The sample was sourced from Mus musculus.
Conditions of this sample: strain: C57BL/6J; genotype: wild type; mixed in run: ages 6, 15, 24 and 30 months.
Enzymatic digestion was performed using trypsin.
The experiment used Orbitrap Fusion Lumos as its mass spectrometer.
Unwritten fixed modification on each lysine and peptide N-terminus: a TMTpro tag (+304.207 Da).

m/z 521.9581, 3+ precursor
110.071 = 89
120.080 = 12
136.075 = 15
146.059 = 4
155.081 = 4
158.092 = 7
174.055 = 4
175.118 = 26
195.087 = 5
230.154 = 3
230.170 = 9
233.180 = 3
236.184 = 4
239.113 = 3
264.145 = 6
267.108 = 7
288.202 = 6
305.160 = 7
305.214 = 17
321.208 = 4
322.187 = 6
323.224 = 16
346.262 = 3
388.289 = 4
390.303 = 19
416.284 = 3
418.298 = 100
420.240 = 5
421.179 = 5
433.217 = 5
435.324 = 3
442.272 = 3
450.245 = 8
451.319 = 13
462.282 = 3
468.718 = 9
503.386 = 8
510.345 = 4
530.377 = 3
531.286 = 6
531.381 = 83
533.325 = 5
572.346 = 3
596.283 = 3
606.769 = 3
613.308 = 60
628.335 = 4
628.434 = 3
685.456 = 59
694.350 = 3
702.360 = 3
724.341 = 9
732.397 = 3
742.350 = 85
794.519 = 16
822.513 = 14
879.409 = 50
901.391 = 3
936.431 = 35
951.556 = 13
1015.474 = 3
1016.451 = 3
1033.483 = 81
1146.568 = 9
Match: LLPGHEYQFR
Probability: 99%
PTMs: only the fixed ones
Chemical formula: C67[13C]7H111N17[15N]2O18
From protein: Titin (Ttn, A2ASS6)
Protein positions: 20249-20258
Neutral mass: 1562.852 Da
Residues whose order the peaks leave open: none
Labelled peaks: b_1 (418.298), imm(H) (110.071), y_5 (742.350), b_2 (531.381), y_8 (1033.483), y_4 (613.308), b_4 (685.456), y_6 (879.409), y_7 (936.431), y_1 (175.118), a_1 (390.303), intact tag (305.214), a_5 (794.519), imm(Y) (136.075), b_5 (822.513), b_6 (951.556), imm(F) (120.080), y_9 (1146.568), y_5-H2O (724.341), y_7^2+ (468.718), a_2 (503.386), y_3 (450.245), y_2-NH3 (305.160), y_1-NH3 (158.092), int(HE) (267.108), y_2 (322.187), y_3-NH3 (433.217), int(GH) (195.087), int(PGHE) (421.179), int(PG) (155.081), y_4-NH3 (596.283), y_8-H2O (1015.474), y_8-NH3 (1016.451), int(HE-CO) (239.113), b_3 (628.434)